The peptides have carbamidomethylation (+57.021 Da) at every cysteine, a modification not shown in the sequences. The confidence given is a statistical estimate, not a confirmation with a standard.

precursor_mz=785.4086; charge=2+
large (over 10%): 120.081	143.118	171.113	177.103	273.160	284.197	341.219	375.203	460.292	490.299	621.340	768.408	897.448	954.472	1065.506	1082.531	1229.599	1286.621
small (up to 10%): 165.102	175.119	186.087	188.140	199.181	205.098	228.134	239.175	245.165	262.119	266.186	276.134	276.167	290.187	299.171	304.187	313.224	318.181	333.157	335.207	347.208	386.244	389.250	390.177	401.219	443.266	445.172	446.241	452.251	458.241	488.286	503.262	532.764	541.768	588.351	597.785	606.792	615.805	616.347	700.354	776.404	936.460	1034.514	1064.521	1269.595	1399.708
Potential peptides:
1. GLIGFQGEFMTLTR, 99%
Mods: none
Elemental formula: C71H112N18O20S
Monoisotopic mass: 1568.8021 Da
Mass error: +0.3 ppm
Matched intensity: 87%
Bonds covered: 12 of 13
Protein match: Large ribosomal subunit assembly factor BipA (typA, Q0K9D1)
Residues: 448-461
Order taken from the database: G1-L2
Ion assignments: 954.472 = y8 | 1286.621 = y11 | 1082.531 = y9 | 768.408 = y6 | 120.081 = immonium F | 1229.599 = y10 | 171.113 = b2 | 143.118 = a2 | 490.299 = y4 | 1065.506 = y9-NH3 | 621.340 = y5 | 897.448 = y7 | 341.219 = b4 | 460.292 = a5 | 284.197 = b3 | 177.103 = internal-GF-CO | 175.119 = y1 | 276.134 = internal-FQ | 532.764 = y9-H2O++ | 276.167 = y2 | 1064.521 = y9-H2O | 313.224 = a4 | 389.250 = y3 | 205.098 = internal-GF | 333.157 = internal-GFQ | 1399.708 = y12 | 488.286 = b5 | 1269.595 = y11-NH3 | 700.354 = y12++ | 446.241 = internal-IGFQ | 936.460 = y8-H2O | 541.768 = y9++ | 318.181 = internal-IGF | 776.404 = precursor-H2O++ | 588.351 = a6 | 390.177 = internal-GFQG | 616.347 = b6 | 266.186 = b3-H2O | 606.792 = y10-NH3++ | 186.087 = internal-QG

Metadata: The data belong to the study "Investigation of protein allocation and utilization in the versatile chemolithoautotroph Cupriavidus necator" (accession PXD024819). Species: Cupriavidus necator H16. Sample conditions: strain: H16 (DSM 428); genome: GCA_000009285.2; material: whole cells; setting: chemostat steady state; medium: minimal medium, ammonium limitation (fructose carbon source); dilution rate: 0.25 per hour. Proteolytic enzyme: trypsin. For these measurements the instrument was Q Exactive HF and fragmentation was done by HCD.